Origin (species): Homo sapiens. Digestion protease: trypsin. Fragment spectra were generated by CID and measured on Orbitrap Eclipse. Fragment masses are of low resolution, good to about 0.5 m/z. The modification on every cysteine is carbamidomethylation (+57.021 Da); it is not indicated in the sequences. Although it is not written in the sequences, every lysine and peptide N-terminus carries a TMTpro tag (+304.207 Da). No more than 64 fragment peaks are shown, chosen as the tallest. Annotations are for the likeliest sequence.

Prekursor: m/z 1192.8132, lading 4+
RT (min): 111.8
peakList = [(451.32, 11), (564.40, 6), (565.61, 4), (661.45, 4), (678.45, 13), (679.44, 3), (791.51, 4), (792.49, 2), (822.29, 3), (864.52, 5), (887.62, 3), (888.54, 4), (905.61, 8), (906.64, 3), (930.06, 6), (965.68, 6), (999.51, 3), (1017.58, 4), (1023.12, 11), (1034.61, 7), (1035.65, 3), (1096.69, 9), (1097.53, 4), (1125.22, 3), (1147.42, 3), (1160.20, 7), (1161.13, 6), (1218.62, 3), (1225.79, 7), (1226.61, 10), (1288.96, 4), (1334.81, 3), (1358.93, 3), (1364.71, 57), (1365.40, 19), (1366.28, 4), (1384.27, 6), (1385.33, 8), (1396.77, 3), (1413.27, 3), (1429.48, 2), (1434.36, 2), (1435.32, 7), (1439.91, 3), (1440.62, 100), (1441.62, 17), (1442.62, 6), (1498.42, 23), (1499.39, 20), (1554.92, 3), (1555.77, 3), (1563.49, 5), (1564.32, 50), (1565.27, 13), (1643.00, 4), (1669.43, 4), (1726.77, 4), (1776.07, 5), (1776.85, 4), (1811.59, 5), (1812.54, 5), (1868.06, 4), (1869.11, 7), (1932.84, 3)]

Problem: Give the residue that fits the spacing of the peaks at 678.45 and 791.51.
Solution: For a gap of 113.06, the match is leucine or isoleucine (L/I), with residue mass 113.08.

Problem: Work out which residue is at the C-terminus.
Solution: Residue: lysine (K).

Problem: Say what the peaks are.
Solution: y1 (451.32), y2 (564.40), y3-NH3 (661.45), y3 (678.45), y3 iso1 (679.44), y4 (791.51), y4 iso1 (792.49), b13++ (864.52), y5-NH3 (888.54), y5 (905.61), y5 iso1 (906.64), b14++ (930.06), y6-NH3 (1017.58), b16++ (1023.12), y6 (1034.61), y6 iso1 (1035.65), b17++ (1096.69), y8 (1218.62), b23++ (1384.27), b25++ (1498.42), y12 (1643.00), y14-H2O (1869.11)

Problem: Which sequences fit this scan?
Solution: EESSSSDEDDRGEMADFGAMGCVDIMPLDVALENLNLK - 99%

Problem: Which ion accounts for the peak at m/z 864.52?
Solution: Peak m/z 864.52 -> b13++: the first 13 residues (EESSSSDEDDRGE), charge 2+.

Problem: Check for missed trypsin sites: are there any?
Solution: 1, located after R11.

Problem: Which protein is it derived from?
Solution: E3 ubiquitin-protein ligase KCMF1 (KCMF1, Q9P0J7), residues 331 to 368.

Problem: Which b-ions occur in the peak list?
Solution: b13, b14, b16, b17, b23 and b25.